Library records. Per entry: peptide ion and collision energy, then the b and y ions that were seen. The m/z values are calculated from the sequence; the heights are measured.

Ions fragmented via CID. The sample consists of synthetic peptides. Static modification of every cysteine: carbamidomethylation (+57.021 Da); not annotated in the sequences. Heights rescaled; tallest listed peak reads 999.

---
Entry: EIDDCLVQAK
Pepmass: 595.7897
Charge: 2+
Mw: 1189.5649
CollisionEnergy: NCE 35
mz: [218.150, 243.134, 346.208, 358.161, 417.213, 445.277, 473.188, 474.726, 531.268, 558.361, 633.218, 718.392, 746.303, 833.419, 845.371, 948.445, 973.430, 1044.467]
intensity: [270, 70, 999, 20, 30, 619, 40, 240, 30, 240, 20, 260, 60, 170, 170, 430, 80, 50]
annotation: ["y2", "b2", "y3", "b3", "y7^2", "y4", "b4", "y8^2", "y9^2", "y5", "b5", "y6", "b6", "y7", "b7", "y8", "b8", "b9"]

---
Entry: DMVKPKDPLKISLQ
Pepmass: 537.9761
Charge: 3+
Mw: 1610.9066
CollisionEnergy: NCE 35
mz: [247.075, 260.160, 346.143, 347.193, 350.197, 399.758, 407.710, 456.236, 457.271, 460.277, 474.238, 512.778, 521.319, 569.845, 571.291, 576.826, 588.372, 633.368, 676.884, 683.427, 699.386, 701.456, 733.426, 748.947, 798.508, 814.413, 911.466, 913.535, 1138.683]
intensity: [130, 30, 50, 30, 30, 430, 529, 60, 80, 30, 40, 40, 30, 80, 30, 40, 120, 170, 90, 310, 130, 70, 999, 10, 350, 220, 20, 30, 10]
annotation: ["b2", "y2", "b3", "y3", "b6^2", "y7^2", "b7^2", "b8^2", "y8^2", "y4", "b4", "b9^2", "y9^2", "y10^2", "b5", "b10^2", "y5", "b11^2", "b12^2", "y12^2", "b6", "y6", "b13^2", "y13^2", "y7", "b7", "b8", "y8", "y10"]

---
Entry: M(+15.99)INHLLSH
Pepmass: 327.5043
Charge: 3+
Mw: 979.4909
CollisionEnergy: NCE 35
mz: [156.077, 235.142, 243.109, 256.618, 313.160, 356.193, 360.693, 417.235, 469.277]
intensity: [182, 182, 182, 91, 182, 908, 999, 272, 91]
annotation: ["y1", "y4^2", "y2", "b4^2", "b5^2", "y3", "y6^2", "y7^2", "y4"]

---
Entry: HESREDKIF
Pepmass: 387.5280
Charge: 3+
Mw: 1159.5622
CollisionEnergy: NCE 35
mz: [166.086, 255.625, 267.109, 279.170, 320.146, 377.659, 407.265, 441.707, 447.738, 498.249, 512.259, 522.292, 754.311, 882.406]
intensity: [435, 24, 141, 82, 35, 212, 24, 999, 294, 964, 341, 12, 47, 24]
annotation: ["y1", "b4^2", "b2", "y2", "b5^2", "b6^2", "y3", "b7^2", "y7^2", "b8^2", "y8^2", "y4", "b6", "b7"]

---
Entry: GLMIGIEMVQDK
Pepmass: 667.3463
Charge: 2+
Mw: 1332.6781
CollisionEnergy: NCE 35
mz: [262.140, 302.153, 375.179, 390.198, 415.237, 431.721, 460.231, 472.259, 489.267, 516.773, 582.294, 585.343, 620.307, 638.836, 714.385, 749.350, 845.426, 862.434, 919.455, 944.494, 1032.539, 1072.553, 1163.580, 1187.580]
intensity: [53, 193, 35, 175, 228, 35, 158, 105, 228, 105, 473, 298, 280, 210, 228, 438, 158, 210, 999, 333, 333, 280, 53, 123]
annotation: ["y2", "b3", "y6^2", "y3", "b4", "y7^2", "y8^2", "b5", "y4", "y9^2", "y10^2", "b6", "y5", "y11^2", "b7", "y6", "b8", "y7", "y8", "b9", "y9", "b10", "y10", "b11"]